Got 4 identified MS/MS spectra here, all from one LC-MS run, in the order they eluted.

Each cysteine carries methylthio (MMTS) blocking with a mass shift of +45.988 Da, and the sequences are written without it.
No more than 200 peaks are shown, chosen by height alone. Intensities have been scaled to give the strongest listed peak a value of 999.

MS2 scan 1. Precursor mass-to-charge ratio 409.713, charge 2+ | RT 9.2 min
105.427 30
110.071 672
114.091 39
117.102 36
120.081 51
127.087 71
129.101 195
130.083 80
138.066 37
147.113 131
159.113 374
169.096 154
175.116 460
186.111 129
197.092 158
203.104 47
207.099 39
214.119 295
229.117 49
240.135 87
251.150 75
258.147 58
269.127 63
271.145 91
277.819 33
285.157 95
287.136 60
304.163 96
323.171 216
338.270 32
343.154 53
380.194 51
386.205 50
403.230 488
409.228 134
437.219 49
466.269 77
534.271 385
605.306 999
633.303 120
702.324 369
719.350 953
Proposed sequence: VNAMVER 99%
Peak identities:
- 175.116: y1
- 197.092: b2-NH3
- 214.119: b2
- 229.117: internal VE
- 285.157: b3
- 287.136: y2-NH3
- 304.163: y2
- 386.205: y3-NH3
- 403.230: y3
- 534.271: y4
- 605.306: y5
- 702.324: y6-NH3
- 719.350: y6

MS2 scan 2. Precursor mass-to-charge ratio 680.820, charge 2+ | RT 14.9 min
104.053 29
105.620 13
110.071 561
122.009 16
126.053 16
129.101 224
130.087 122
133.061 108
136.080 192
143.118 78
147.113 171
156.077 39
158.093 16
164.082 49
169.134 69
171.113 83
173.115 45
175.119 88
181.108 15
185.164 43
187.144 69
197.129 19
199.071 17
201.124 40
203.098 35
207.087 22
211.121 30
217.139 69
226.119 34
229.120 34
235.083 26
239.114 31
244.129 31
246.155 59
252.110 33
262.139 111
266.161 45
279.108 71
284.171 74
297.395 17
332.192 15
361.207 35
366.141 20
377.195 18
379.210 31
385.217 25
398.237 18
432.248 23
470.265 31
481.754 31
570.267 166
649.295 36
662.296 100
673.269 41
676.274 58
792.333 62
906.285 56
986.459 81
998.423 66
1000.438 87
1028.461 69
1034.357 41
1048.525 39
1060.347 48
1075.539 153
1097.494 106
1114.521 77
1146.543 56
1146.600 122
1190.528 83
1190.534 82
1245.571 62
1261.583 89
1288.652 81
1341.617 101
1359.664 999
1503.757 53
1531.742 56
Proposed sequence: VACGTNHTVAVDK 99%
Peak identities:
- 110.071: imm. H
- 129.101: y1-H2O
- 130.087: y1-NH3
- 143.118: a2
- 147.113: y1
- 171.113: b2
- 244.129: y2-H2O
- 262.139: y2
- 361.207: y3
- 385.217: y7^2
- 432.248: y4
- 1000.438: b10
- 1190.528: y11
- 1261.583: y12

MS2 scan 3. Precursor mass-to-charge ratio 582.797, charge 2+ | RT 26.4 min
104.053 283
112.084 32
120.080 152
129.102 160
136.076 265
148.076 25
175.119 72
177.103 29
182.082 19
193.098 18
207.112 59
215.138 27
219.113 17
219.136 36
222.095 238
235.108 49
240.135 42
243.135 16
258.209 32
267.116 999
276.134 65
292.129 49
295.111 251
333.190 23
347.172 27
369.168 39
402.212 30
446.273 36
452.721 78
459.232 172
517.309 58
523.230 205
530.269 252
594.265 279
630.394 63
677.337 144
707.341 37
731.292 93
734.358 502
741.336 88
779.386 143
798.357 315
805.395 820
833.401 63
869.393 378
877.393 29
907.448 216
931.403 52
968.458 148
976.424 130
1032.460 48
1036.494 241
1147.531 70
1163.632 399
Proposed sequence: KEQCLALGTR 90%
Peak identities:
- 175.119: y1
- 240.135: b2-H2O
- 333.190: y3
- 446.273: y4
- 517.309: y5
- 630.394: y6
- 779.386: y7
- 907.448: y8
- 1036.494: y9

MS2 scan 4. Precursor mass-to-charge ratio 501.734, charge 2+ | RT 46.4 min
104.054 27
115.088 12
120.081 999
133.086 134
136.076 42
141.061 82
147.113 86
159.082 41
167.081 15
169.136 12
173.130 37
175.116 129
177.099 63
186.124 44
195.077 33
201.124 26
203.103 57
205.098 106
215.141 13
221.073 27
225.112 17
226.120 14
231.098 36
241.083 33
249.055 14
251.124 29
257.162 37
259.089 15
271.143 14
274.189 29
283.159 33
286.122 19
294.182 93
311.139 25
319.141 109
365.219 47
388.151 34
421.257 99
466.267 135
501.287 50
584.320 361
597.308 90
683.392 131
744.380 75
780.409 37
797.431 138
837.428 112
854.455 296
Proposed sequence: EEFMTAFK 99%
Peak identities:
- 104.054: imm. M
- 120.081: imm. F
- 147.113: y1
- 231.098: a2
- 241.083: b2-H2O
- 259.089: b2
- 294.182: y2
- 365.219: y3
- 388.151: b3-H2O
- 466.267: y4
- 597.308: y5
- 744.380: y6

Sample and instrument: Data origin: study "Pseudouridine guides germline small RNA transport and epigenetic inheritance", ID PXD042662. Sample origin: Arabidopsis thaliana. The study asks whether pseudouridine marks inherited germline small RNAs in Arabidopsis and mouse. This proteomics part immunoprecipitates GFP-tagged NHP2, a cofactor of the pseudouridine synthase DKC1, from Arabidopsis plants and compares it with control immunoprecipitations from wild-type Col-0 plants to find interacting proteins such as Argonautes. Sample conditions: extract: anti-GFP immunoprecipitation. Cleavage enzyme: trypsin. What were the spectra measured on? Orbitrap Exploris 480.